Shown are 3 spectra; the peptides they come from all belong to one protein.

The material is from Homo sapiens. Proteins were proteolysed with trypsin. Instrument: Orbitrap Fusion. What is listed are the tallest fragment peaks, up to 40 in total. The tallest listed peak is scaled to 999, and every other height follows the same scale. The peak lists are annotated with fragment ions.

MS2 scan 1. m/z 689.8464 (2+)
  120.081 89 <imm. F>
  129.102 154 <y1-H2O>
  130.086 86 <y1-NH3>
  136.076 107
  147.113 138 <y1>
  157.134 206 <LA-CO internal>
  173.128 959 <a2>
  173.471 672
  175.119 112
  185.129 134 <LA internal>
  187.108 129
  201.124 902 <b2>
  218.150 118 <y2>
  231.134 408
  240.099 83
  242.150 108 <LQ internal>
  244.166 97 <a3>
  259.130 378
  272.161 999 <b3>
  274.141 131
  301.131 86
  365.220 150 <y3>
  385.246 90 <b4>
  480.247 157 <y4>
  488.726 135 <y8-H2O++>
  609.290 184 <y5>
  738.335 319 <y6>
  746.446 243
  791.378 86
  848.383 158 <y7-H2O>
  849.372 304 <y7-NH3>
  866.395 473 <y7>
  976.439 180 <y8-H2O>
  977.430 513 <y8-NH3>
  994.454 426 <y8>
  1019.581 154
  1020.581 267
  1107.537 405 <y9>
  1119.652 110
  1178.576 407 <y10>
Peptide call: SLALQQEEDFAK, 99%

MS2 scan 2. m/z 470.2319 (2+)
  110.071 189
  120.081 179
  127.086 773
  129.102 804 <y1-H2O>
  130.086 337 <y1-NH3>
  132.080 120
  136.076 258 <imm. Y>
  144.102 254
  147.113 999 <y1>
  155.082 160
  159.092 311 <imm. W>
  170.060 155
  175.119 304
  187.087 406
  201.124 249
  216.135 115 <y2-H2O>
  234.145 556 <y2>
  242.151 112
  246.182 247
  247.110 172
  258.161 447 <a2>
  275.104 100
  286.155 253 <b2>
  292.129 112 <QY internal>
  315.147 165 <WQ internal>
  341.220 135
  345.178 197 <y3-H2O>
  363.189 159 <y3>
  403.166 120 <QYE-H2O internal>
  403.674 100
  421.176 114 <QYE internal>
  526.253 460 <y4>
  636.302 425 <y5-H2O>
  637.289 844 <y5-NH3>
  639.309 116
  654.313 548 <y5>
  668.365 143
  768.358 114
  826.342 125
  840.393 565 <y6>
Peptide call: VWQYESK, 99%

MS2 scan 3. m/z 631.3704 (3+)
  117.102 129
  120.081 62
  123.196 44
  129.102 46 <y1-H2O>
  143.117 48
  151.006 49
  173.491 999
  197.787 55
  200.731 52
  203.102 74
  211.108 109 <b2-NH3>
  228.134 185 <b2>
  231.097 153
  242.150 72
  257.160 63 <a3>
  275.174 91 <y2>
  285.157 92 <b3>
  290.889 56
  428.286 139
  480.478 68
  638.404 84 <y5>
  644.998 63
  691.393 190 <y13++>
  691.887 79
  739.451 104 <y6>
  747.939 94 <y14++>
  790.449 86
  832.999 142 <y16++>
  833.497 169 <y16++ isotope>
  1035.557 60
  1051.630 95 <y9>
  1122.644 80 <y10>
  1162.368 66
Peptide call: VQGLLSTAAAQLTHLIQK, 99%

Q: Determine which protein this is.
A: Limbin (EVC2, Q86UK5).

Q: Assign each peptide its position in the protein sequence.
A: VWQYESK (336-342), SLALQQEEDFAK (513-524), VQGLLSTAAAQLTHLIQK (609-626).

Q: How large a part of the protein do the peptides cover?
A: 37 out of 1308 residues (3%).